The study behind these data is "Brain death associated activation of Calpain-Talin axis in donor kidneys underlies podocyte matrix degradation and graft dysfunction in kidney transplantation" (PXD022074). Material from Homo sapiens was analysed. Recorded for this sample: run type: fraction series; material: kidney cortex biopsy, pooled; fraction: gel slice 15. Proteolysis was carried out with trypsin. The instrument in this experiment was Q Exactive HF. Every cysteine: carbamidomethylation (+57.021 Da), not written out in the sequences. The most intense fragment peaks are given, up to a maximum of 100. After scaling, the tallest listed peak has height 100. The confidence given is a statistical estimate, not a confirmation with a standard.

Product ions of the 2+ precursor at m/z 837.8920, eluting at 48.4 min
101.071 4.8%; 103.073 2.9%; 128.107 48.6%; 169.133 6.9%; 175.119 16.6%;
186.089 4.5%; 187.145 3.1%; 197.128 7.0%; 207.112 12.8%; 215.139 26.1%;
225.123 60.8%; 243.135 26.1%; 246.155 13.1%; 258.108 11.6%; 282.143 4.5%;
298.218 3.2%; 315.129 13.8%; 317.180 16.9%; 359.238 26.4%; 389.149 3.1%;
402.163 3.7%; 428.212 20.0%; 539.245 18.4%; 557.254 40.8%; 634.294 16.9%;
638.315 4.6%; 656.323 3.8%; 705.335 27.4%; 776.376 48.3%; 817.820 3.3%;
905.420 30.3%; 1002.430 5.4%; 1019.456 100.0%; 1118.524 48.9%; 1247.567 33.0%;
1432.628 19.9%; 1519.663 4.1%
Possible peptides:
- (+42.01)-ISGQEVNEAACDIAR: 85%
- something unlisted: 15%
Mods: acetylation on the N-terminus
Theoretical neutral mass: 1673.7679 Da
Share of listed intensity explained: 92%
Bonds covered: 12 of 14
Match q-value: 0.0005
Observed mass: 1673.769 Da
Order not shown by the fragments: G3-Q4, C11-D12
Peak labels: imm. Q = 101.071 | a1 = 128.107 | y1 = 175.119 | int GQ = 186.089 | a2 = 215.139 | b2-H2O = 225.123 | b2 = 243.135 | y2 = 246.155 | int QE = 258.108 | b3-H2O = 282.143 | int GQE = 315.129 | y3 = 359.238 | int CDI = 389.149 | int SGQE = 402.163 | b4 = 428.212 | b5-H2O = 539.245 | b5 = 557.254 | y5 = 634.294 | b6-H2O = 638.315 | b6 = 656.323 | y6 = 705.335 | y7 = 776.376 | y8 = 905.420 | y9-NH3 = 1002.430 | y9 = 1019.456 | y10 = 1118.524 | y11 = 1247.567 | y13 = 1432.628 | y14 = 1519.663